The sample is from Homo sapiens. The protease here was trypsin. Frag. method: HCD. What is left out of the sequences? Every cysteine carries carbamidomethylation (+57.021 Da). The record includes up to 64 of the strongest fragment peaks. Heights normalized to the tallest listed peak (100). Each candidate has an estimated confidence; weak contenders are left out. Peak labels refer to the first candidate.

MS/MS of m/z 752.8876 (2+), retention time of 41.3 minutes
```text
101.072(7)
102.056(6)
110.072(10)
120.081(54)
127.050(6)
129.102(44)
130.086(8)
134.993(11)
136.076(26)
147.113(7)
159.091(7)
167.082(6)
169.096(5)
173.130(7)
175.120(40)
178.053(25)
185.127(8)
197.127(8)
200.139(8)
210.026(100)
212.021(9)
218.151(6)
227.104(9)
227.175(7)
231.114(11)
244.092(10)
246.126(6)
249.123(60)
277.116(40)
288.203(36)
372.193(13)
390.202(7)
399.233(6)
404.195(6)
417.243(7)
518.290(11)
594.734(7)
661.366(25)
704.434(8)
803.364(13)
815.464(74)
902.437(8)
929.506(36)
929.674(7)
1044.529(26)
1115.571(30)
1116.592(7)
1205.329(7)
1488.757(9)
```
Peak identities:
y1 +R: 175.120
y2 +I: 288.203
y3 +E: 417.243
y4 +T: 518.290
y7 +PSL: 815.464
y8 +N: 929.506
y9 +N[+0.9840]: 1044.529
y10 +A: 1115.571
b2 +EF: 277.116
b3 +L: 390.202
y3-H2O: 399.233
b3-H2O: 372.193
a1: 102.056
a2: 249.123
internal LA: 185.127
imm F: 120.081
Candidate peptides: {"EFLAN[+0.9840]NPSLTEIR": "high"}
Monoisotopic mass: 1503.7569 Da | Precursor mass error: +2.5 ppm | Matched intensity: 51% | Bonds covered: 9 of 12 | Measured neutral mass: 1503.761 Da | Residues the ladder does not order: E1-F2, P7-L9